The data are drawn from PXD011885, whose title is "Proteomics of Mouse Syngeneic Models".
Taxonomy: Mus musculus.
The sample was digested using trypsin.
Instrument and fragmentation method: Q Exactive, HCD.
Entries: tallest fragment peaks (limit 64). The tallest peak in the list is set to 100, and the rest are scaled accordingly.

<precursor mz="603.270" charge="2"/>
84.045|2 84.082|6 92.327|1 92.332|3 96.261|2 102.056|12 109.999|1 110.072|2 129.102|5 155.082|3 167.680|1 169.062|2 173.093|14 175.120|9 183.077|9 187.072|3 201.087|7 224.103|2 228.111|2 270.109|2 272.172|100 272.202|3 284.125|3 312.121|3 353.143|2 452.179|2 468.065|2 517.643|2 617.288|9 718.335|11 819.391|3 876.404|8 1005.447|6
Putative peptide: EAEGTTTEDPR 99%
PTMs: none
Formula: C47H76N14O23
Calculated mass: 1204.5208 Da
Explained intensity: 82%
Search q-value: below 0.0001
Protein: Protein MGARP (Mgarp, Q8VI64)
Stretches of unproven order: E1-A2, T7-D9
Marked peaks:
mz,ion
84.045,imm. E-H2O
102.056,a1
169.062,int. EG-H2O
173.093,a2
175.120,y1
183.077,b2-H2O
187.072,int. EG
201.087,b2
272.172,y2
312.121,b3-H2O
617.288,y5
718.335,y6
819.391,y7
876.404,y8
1005.447,y9